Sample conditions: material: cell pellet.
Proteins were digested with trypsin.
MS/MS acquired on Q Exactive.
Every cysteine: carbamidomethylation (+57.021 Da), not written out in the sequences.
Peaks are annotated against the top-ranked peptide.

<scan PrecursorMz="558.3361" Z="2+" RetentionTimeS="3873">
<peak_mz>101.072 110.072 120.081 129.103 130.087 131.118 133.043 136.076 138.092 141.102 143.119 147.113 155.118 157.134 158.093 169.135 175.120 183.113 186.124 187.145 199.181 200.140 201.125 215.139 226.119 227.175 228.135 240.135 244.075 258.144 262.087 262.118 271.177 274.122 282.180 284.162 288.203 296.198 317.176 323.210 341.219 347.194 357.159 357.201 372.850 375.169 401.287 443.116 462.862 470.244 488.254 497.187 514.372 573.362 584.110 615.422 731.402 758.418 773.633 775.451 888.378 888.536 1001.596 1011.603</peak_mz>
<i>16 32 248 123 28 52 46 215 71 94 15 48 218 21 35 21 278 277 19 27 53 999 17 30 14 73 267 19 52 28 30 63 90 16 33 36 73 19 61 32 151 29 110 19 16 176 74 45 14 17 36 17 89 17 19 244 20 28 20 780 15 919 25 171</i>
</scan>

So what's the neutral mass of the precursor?
It is 1114.658 Da, since (m/z − 1.00728) × 2 gives that value.

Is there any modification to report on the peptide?
No modification to report.

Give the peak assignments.
175.120: y1, 288.203: y2, 401.287: y3, 514.372: y4, 615.422: y5, 775.451: y6, 888.536: y7, 228.135: b2, 341.219: b3, 158.093: y1-NH3, 271.177: y2-NH3, 758.418: y6-NH3, 323.210: b3-H2O, 200.140: a2, 187.145: int TL-CO, 199.181: int LL-CO, 215.139: int TL, 227.175: int LL, 244.075: int CT-H2O, 262.087: int CT, 274.122: int LC, 357.159: int LCT-H2O, 375.169: int LCT, 488.254: int LLCT, 133.043: imm(C(cam))

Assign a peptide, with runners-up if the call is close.
#1 NLLCTLILR - 99%

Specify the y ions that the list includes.
y1, y2, y3, y4, y5, y6 and y7.

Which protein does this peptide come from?
Biotin--(Acetyl-CoA-carboxylase) ligase (FUT82_04140, A0A0B7GR48, Treponema phagedenis), residues 65 to 73.

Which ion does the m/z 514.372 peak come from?
Peak at m/z 514.372, assigned y4: the last 4 residues (LILR), charge 1+.

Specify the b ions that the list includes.
b2 and b3.